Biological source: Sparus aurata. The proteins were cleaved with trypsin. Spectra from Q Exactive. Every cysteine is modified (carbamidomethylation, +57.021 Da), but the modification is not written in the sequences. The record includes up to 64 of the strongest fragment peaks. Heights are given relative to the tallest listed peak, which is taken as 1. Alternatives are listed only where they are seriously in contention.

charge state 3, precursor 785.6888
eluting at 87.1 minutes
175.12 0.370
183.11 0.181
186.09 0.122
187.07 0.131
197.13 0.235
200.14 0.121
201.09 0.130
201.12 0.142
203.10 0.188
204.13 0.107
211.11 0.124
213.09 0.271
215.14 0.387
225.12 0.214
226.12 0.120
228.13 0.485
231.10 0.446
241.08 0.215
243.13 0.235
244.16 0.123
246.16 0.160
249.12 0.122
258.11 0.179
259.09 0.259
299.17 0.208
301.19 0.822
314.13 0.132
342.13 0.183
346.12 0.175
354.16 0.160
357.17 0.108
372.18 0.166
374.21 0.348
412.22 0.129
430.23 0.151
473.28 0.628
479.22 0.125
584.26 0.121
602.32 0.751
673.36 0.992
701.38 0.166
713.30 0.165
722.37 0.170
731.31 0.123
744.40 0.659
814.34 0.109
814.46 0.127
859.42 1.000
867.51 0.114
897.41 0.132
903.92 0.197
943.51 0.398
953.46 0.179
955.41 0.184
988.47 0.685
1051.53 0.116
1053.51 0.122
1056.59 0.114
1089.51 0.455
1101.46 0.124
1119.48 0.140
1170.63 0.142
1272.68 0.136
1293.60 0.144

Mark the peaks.
y8: 859.42
y6: 673.36
y5: 602.32
y9: 988.47
y7: 744.40
y4: 473.28
int VQ: 228.13
y10: 1089.51
int ET: 231.10
a2: 215.14
y1: 175.12
y3: 374.21
int ET-H2O: 213.09
int EE: 259.09
b2: 243.13
int EE-H2O: 241.08
b2-H2O: 225.12
int VQA: 299.17
int ET-CO: 203.10
int DAA: 258.11
int TED: 346.12
b3: 372.18
b6-H2O: 713.30
b3-H2O: 354.16
y2: 246.16
y12: 1293.60
int DA: 187.07
int AE: 201.09
b10-H2O: 1101.46
b6: 731.31
int FT: 249.12
int VQ-CO: 200.14
b5-H2O: 584.26
b7-H2O: 814.34
int EVQ: 357.17

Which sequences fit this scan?
ELEETETETGFTEDAAEVQAR
Reliability: near certain, 99%

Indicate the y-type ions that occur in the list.
y1, y2, y3, y4, y5, y6, y7, y8, y9, y10 and y12.

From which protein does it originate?
Cell division cycle 5-like protein (CDC5L, A0A671VPG4), residues 505 to 525.